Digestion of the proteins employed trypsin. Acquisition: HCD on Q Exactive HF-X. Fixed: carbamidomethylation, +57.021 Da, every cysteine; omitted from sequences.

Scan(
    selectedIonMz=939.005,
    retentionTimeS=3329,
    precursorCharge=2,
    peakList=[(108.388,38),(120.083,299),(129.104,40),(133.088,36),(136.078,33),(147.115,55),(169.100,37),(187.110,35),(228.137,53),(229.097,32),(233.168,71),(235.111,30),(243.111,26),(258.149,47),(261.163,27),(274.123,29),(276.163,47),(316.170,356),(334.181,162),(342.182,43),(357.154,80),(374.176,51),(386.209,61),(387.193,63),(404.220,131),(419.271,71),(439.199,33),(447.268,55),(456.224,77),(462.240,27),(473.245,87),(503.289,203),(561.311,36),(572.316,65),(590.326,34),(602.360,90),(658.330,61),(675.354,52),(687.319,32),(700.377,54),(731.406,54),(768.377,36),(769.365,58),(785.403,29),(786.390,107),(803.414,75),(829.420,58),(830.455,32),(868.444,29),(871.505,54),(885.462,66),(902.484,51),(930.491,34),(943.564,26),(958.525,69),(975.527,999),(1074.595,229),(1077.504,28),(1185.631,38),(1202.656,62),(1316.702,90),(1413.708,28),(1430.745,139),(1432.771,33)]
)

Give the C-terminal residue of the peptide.
Residue: lysine (K).

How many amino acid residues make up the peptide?
Residues: 16.

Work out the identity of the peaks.
147.115 = y1+ +K, 404.220 = y3+ +QE, 503.289 = y4+ +V, 602.360 = y5+ +V, 731.406 = y6+ +E, 975.527 = y8+ +PF, 1074.595 = y9+ +V, 1202.656 = y10+ +Q, 1316.702 = y11+ +N, 1430.745 = y12+ +N, 187.110 = b2+ +VS, 334.181 = b3+ +F, 447.268 = b4+ +I, 561.311 = b5+ +N, 675.354 = b6+ +N, 803.414 = b7+ +Q, 902.484 = b8+ +V, 129.104 = y1-H2O+, 258.149 = y2-H2O+, 386.209 = y3-H2O+, 387.193 = y3-NH3+, 1185.631 = y10-NH3+, 1413.708 = y12-NH3+, 169.100 = b2-H2O+, 316.170 = b3-H2O+, 658.330 = b6-NH3+, 785.403 = b7-H2O+, 786.390 = b7-NH3+, 885.462 = b8-NH3+, 419.271 = a4+, 930.491 = parent-NH3++, 228.137 = internal IN, 229.097 = internal NN, 233.168 = internal FI-CO, 235.111 = internal SF, 243.111 = internal NQ, 261.163 = internal FI, 342.182 = internal INN, 357.154 = internal NNQ, 374.176 = internal PFE, 456.224 = internal NNQV, 462.240 = internal SFIN, 473.245 = internal VPFE, 572.316 = internal PFEVV, 700.377 = internal PFEVVQ, 120.083 = imm. F

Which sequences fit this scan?
1) VSFINNQVPFEVVQEK, probability 0.99

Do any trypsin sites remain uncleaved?
No missed sites.

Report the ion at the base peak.
The signal at m/z 975.527 is annotated y8+: the last 8 residues (PFEVVQEK), charge 1+.